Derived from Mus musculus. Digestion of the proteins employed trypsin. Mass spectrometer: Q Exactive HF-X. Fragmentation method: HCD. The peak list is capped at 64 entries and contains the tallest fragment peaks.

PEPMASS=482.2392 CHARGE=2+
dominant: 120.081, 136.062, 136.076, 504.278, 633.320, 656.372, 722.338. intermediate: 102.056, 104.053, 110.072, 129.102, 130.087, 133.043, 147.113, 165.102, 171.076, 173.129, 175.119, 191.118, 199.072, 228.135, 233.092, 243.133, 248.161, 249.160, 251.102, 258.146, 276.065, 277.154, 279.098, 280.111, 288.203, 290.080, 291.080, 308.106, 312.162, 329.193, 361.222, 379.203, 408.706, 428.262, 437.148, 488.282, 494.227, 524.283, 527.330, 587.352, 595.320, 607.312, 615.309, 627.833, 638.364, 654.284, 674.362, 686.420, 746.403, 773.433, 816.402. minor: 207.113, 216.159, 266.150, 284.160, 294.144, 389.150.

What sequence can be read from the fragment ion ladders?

The precursor ion at m/z 482.2392 carries charge 2+, so its neutral mass is 962.464 Da.

y series, reading in from the C-terminus, initial value water plus a proton (19.018):
y1 175.119: +156.101 = R
y3 329.193: +154.074 = a gap that could be G + P
y4 428.262: +99.069 = V
y5 527.330: +99.068 = V
y6 656.372: +129.042 = E
y7 816.402: +160.030 = C(+57.02)
From the last y ion to the intact peptide (MH+): 147.07 = F

b ions read from the N-terminal end; the starting point is a proton (1.007):
b2 308.106: +307.099 = a gap that could be C(+57.02) + F
b3 437.148: +129.042 = E

Sequence with mass gaps: FC[Carbamidomethyl]EVV<154.074>R.

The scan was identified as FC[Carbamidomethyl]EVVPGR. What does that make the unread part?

PG accounts for the 154.074 gap (calc. 154.074).
Whole peptide: calculated 962.464 Da, measured 962.464.

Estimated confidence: 99%
Peak annotations: 656.372: y6 | 120.081: Imm-F | 527.330: y5 | 329.193: y3 | 175.119: y1 | 428.262: y4 | 308.106: b2 | 102.056: Imm-E | 816.402: y7 | 133.043: Imm-C(cam) | 437.148: b3 | 638.364: y6-H2O | 280.111: a2 | 408.706: y7(2+) | 389.150: int(C[Carbamidomethyl]EV)